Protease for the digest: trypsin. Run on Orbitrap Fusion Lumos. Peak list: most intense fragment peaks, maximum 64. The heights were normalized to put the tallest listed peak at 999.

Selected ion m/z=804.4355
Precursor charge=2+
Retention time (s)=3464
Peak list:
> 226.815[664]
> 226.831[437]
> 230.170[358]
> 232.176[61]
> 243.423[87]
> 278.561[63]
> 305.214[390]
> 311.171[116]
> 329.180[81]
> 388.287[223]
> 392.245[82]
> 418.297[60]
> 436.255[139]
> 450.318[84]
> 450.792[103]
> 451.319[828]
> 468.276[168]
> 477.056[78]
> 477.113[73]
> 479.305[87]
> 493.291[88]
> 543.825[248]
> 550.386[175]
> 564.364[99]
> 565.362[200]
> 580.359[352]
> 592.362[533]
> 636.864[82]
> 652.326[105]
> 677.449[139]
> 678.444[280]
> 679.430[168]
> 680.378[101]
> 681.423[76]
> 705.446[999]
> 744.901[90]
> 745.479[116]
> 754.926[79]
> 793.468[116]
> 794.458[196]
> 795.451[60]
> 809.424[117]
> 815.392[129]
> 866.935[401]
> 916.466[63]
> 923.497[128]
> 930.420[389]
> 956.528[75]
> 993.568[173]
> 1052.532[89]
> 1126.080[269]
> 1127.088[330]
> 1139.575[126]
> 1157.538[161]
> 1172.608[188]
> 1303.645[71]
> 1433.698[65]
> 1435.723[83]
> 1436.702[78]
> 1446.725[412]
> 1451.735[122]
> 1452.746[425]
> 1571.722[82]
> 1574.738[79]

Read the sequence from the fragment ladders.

The precursor m/z of 804.4355 at charge 2+ translates to a neutral mass of 1606.856 Da.

For the y series, read from the C-terminus and start from water plus a proton (19.018):
y1 451.319: +432.301 = K(+304.21)
y2 565.362: +114.043 = N
y3 678.444: +113.082 = L/I
y4 793.468: +115.024 = D
y5 956.528: +163.060 = Y
y7 1172.608: +216.080 = perhaps C + L/I, or D + T, or E + S (order unknown)
Whole peptide (MH+) minus the last y ion: 435.26 = M with the terminal +304.21

Series: b; read from: N-terminus; start: a proton (1.007):
b1 436.255: +435.248 = M with the terminal +304.21
b3 652.326: +216.071 = perhaps D + T, or E + S (order unknown)
b4 815.392: +163.066 = Y
b5 930.420: +115.028 = D
b7 1157.538: +227.118 = perhaps L/I + N, or Q + V (order unknown)
From the end of the b ladder to the whole peptide (MH+, less water): 432.32 = K(+304.21)

So far the sequence reads [+304.2071]-M[gap 216.071]YDLNK[+304.2071], with masses in place of the unread parts. Leu and Ile weigh the same, so both are written L.

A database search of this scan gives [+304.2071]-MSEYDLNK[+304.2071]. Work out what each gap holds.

Gap 216.071 -> SE (216.075)
The peptide's calculated mass is 1606.852 Da.

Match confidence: 0.99
Marked peaks:
y1	451.319
intact tag	305.214
b5	930.420
y3	678.444
y2	565.362
y7	1172.608
b7	1157.538
b1	436.255
b4	815.392
y4	793.468
b3	652.326
y5	956.528
Likely interfering peptide: [+304.2071]-YK[+304.2071]GEWSEEDVEK[+304.2071]/3 at m/z 804.43, with y2 580.359, y3 679.430, y4 794.458, y5 923.497, y7 1139.575